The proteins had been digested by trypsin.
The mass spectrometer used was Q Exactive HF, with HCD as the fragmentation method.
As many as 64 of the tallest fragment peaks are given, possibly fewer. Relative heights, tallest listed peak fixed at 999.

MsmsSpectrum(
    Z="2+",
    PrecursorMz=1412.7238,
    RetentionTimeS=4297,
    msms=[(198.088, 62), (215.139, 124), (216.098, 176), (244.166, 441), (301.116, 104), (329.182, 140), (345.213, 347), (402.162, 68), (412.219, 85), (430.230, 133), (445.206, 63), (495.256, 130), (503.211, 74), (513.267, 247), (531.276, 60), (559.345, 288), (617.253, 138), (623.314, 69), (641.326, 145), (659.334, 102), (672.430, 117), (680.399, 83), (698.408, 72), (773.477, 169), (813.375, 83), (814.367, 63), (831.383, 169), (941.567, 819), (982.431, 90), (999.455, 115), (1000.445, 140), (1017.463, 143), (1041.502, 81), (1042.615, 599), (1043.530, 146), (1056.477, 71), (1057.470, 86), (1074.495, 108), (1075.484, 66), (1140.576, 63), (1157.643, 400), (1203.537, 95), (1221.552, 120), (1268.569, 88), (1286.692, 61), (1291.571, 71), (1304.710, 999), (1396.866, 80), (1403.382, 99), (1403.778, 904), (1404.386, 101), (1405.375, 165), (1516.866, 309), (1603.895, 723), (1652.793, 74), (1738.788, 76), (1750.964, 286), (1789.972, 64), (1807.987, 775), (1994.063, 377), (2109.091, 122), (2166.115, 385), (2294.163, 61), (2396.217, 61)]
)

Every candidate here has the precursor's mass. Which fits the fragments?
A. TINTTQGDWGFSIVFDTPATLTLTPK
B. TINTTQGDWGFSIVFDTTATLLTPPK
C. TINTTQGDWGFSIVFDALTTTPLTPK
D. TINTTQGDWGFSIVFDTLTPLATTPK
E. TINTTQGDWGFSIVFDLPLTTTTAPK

Option A. Matched b and y ions per candidate: 27 for A, 23 for B, 23 for C, 24 for D and 22 for E.

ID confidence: confident
Peak assignments:
| m/z | ion |
|---|---|
| 198.088 | NT-H2O internal |
| 215.139 | b2 |
| 216.098 | NT internal |
| 244.166 | y2 |
| 301.116 | QGD internal |
| 329.182 | b3 |
| 345.213 | y3 |
| 402.162 | TQGD internal |
| 412.219 | b4-H2O |
| 430.230 | b4 |
| 445.206 | NTTQ internal |
| 513.267 | b5-H2O |
| 531.276 | b5 |
| 559.345 | y5 |
| 641.326 | b6-H2O |
| 659.334 | b6 |
| 672.430 | y6 |
| 773.477 | y7 |
| 813.375 | b8-H2O |
| 831.383 | b8 |
| 941.567 | y9 |
| 999.455 | b9-H2O |
| 1000.445 | b9-NH3 |
| 1017.463 | b9 |
| 1042.615 | y10 |
| 1056.477 | b10-H2O |
| 1074.495 | b10 |
| 1157.643 | y11 |
| 1203.537 | b11-H2O |
| 1221.552 | b11 |
| 1286.692 | y12-H2O |
| 1304.710 | y12 |
| 1403.778 | y13 |
| 1516.866 | y14 |
| 1603.895 | y15 |
| 1750.964 | y16 |
| 1789.972 | y17-H2O |
| 1807.987 | y17 |
| 1994.063 | y18 |
| 2109.091 | y19 |
| 2166.115 | y20 |
| 2294.163 | y21 |